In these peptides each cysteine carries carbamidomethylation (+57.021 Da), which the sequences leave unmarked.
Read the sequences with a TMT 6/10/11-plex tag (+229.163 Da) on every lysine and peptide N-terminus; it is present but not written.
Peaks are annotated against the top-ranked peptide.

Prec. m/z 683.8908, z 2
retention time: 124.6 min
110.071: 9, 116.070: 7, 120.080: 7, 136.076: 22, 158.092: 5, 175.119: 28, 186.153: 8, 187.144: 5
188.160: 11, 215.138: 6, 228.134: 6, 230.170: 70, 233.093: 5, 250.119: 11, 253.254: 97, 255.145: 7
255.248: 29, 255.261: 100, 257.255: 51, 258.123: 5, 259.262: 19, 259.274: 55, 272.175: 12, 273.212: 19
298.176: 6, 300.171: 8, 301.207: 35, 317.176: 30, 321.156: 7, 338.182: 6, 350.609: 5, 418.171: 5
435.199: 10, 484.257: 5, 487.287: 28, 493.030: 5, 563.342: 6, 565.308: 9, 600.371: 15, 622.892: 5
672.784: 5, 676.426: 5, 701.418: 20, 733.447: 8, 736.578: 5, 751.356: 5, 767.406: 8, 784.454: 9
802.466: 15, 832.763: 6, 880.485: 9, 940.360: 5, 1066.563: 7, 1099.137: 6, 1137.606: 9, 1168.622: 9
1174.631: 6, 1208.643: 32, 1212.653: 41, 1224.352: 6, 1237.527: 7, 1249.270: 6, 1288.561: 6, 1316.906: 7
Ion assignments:
ion	m/z
imm(Y)	136.08
y1-NH3	158.09
y1	175.12
whole tag	230.17
a1	273.21
b1	301.21
y2-NH3	321.16
y2	338.18
y3-NH3	435.20
b2	487.29
y4	565.31
b3	600.37
b4	701.42
y6	767.41
b5-H2O	784.45
b5	802.47
y7	880.49
y8	1066.56
Proposed peptide: AWITTINYR
Reliability: high
Elemental formula: C61[13C]4H100N15[15N]O16 | Monoisotopic mass: 1365.7608 Da | Intensity explained: 32% | Cleavages seen: 7 of 8 | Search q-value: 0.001 | From protein: Uncharacterized protein (MGAL_10B015146, A0A8B6CXK0) | Species: Mytilus galloprovincialis | Precursor neutral mass: 1365.767 Da | Residues whose order the peaks leave open: I6-N7

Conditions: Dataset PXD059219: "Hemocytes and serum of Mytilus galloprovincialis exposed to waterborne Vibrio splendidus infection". Sample from Mytilus galloprovincialis. Sample conditions: run type: fraction series; material: hemocytes; tmt mix: 5 control and 5 Vibrio splendidus infected pools; fraction: high pH fraction 8. The protein sample was treated with trypsin for digestion. Instrument of acquisition: LTQ Orbitrap Elite.